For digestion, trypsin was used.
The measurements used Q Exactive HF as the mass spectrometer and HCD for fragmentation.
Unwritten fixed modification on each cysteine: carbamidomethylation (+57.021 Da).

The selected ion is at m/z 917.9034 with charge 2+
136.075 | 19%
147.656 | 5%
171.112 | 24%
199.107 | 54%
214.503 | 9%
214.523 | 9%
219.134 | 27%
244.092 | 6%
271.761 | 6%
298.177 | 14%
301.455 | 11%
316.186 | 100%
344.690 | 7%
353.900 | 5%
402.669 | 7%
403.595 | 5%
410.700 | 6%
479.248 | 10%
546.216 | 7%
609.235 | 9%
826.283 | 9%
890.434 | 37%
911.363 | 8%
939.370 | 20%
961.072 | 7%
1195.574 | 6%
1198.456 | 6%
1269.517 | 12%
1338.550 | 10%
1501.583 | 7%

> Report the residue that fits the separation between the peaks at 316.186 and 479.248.
They sit 163.062 apart, and that matches tyrosine (Y) (residue mass 163.063).

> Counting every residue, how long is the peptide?
Its length is 17 residues.

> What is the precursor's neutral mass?
1833.792 Da, from (m/z − 1.00728) × 2.

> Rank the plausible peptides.
#1 DQNNHCGISTAASYPTV	firm, 99%

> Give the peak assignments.
| m/z | ion |
|---|---|
| 219.134 | y2 |
| 316.186 | y3 |
| 479.248 | y4 |
| 244.092 | b2 |
| 609.235 | b5 |
| 826.283 | b7 |
| 939.370 | b8 |
| 1269.517 | b12 |
| 298.177 | y3-H2O |
| 1338.550 | b13-H2O |
| 171.112 | int. GI |
| 199.107 | int. PT |
| 136.075 | imm(Y) |